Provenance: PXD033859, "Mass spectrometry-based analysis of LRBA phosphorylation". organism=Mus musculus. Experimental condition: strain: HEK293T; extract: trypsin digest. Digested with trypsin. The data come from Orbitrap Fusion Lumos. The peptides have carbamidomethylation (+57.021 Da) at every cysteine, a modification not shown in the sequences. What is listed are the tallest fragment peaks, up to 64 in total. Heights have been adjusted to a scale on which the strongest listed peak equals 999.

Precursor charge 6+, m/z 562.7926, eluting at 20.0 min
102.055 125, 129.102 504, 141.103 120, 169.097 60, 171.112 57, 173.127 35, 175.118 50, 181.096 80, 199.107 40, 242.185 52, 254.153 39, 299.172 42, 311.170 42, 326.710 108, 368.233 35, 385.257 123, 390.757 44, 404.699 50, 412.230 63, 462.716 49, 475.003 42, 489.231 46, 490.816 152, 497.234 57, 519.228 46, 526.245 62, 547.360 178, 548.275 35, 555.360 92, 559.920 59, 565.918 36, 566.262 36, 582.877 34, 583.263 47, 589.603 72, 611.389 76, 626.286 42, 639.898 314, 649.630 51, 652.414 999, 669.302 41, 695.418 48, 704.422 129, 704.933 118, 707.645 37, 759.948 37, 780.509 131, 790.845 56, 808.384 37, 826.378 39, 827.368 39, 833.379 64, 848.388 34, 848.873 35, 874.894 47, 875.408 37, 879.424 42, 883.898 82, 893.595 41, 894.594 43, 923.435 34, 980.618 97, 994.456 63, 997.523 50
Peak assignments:
175.118 → y1 +R
385.257 → y3 +PI
555.360 → y5 +GL
652.414 → y6 +P
326.710 → y6²⁺
780.509 → y7 +K
390.757 → y7²⁺
893.595 → y8 +L
980.618 → y9 +S
490.816 → y9²⁺
547.360 → y10²⁺ +L
582.877 → y11²⁺ +A
611.389 → y12²⁺ +G
639.898 → y13²⁺ +G
704.422 → y14²⁺ +E
169.097 → b2 +AP
412.230 → b4 +SR
879.424 → b9
994.456 → b10 +D
526.245 → b11²⁺ +G
583.263 → b13²⁺ +GG
833.379 → b18²⁺
883.898 → b19²⁺ +T
589.603 → b19³⁺
368.233 → y3-NH3
695.418 → y14-H2O²⁺
874.894 → b19-H2O²⁺
923.435 → b20-H2O²⁺
141.103 → a2
171.112 → internal GL
181.096 → internal PT-H2O
199.107 → internal PT
242.185 → internal LK
299.172 → internal GGAL
102.055 → E immonium
894.594 → y8 13C
Proposed sequence: APSRPPTGDDGGGGGKEETPTEGGALSLKPGLPIR
Chance of being right: 0.99
Next best: -
Modified residues: none; Formula: C143H235N43O51; Theoretical neutral mass: 3370.7117 Da; Error: +0.1 ppm; Intensity explained: 69%; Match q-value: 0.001; Protein match: Lipopolysaccharide-responsive and beige-like anchor protein (Lrba, Q9ESE1); Residues: 8-42; Observed mass: 3370.712 Da; Order not fixed by the main ion series: A1-P2, S3-R4, P5-D9, G14-E18, P20-T21, G31-L32, P33-I34